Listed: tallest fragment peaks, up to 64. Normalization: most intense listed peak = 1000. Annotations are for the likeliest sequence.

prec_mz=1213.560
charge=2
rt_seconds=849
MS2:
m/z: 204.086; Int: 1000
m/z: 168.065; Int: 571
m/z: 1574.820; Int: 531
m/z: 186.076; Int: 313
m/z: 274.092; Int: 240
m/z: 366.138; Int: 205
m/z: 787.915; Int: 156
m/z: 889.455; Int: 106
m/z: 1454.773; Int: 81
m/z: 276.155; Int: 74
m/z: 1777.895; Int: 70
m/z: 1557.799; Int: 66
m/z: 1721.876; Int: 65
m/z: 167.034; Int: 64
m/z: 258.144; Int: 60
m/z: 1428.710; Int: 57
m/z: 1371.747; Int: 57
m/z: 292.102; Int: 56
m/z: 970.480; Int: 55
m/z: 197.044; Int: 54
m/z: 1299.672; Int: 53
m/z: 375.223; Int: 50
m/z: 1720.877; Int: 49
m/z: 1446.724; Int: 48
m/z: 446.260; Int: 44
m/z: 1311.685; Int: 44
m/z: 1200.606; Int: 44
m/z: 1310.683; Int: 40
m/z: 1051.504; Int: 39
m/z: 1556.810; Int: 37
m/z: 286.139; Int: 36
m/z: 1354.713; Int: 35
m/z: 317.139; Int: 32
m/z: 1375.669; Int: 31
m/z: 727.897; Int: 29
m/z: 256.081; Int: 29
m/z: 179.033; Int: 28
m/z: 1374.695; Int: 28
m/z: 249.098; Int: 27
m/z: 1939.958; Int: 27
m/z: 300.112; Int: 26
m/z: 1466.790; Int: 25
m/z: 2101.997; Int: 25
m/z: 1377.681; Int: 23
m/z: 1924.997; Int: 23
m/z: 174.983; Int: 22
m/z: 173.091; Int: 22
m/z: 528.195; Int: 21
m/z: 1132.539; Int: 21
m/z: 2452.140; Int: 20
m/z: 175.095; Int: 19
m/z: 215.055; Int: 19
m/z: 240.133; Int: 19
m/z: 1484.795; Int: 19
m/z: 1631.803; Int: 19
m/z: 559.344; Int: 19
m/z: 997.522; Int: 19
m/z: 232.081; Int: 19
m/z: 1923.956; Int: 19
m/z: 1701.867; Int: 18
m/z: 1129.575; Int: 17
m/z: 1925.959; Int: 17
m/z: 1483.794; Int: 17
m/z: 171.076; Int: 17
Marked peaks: 276.155 y(2), 375.223 y(3), 446.260 y(4), 559.344 y(5), 317.139 b(2), 997.522 b(9), 258.144 y(2)-H2O, 300.112 b(2)-NH3, 168.065 HexNAc-2H2O, 186.076 HexNAc-H2O, 204.086 HexNAc, 366.138 HexHexNAc, 528.195 Hex2HexNAc, 787.915 Y1(2+), 889.455 Y2(2+), 970.480 Y3(2+), 1051.504 Y4(2+), 1132.539 Y5(2+), 1371.747 Y0, 1574.820 Y1, 1777.895 Y2, 1939.958 Y3, 2101.997 Y4, 173.091 internal AT
Leading candidate: C[Carbamidomethyl]RPINATLAVEK plus an N-glycan near 1054 Da; its composition is open - 0.90
Neutral mass: 2425.105 Da

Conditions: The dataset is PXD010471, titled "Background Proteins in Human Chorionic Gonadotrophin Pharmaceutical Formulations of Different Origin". Taxonomy: Homo sapiens. The proteins underwent trypsin digestion. How were the spectra acquired? On Q Exactive, using HCD.